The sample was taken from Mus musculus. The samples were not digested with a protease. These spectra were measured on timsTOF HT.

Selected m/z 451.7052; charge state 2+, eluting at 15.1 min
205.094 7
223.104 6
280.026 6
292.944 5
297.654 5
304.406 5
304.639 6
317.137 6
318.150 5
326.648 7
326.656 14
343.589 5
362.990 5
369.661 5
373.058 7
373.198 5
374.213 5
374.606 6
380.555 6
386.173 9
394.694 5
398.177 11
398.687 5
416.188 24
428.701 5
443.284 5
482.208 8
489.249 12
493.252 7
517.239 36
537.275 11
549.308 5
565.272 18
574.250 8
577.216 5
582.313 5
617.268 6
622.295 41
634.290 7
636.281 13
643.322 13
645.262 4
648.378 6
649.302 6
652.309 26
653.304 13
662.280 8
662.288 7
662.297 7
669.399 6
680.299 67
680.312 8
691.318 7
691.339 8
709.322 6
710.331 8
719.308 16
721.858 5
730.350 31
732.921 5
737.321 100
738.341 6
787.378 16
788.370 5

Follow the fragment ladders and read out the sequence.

The precursor ion at m/z 451.7052 carries charge 2+, so its neutral mass is 901.396 Da.

y ladder (C-terminus first), start = water + proton (19.018):
y2 223.104: +204.086 = possibly F + G
y3 386.173: +163.069 = Y
y5 643.322: +257.149 = possibly E + K, or R + T
y6 730.350: +87.028 = S
y7 787.378: +57.028 = G
What is left from the last y ion to MH+: 115.03 = D

Beginning at a proton (1.007), read the b ions from the N-terminus:
b? 416.188: +415.181 = a gap (residues unknown)
b? 517.239: +101.051 = T
b? 680.299: +163.060 = Y
b? 737.321: +57.022 = G
Beyond the last b ion, up to the whole peptide (MH+, less water): 147.07 = F

The complement of y 643.322 lies 156.10 from b 416.188: R

Match: DGSRTYGF, calculated mass 901.393 Da.

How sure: confident
Labelled peaks:
223.104 y2
386.173 y3
643.322 y5
730.350 y6
787.378 y7
416.188 b4
517.239 b5
680.299 b6
737.321 b7
398.177 b4-H2O
662.288 b6-H2O
719.308 b7-H2O
652.309 a6
709.322 a7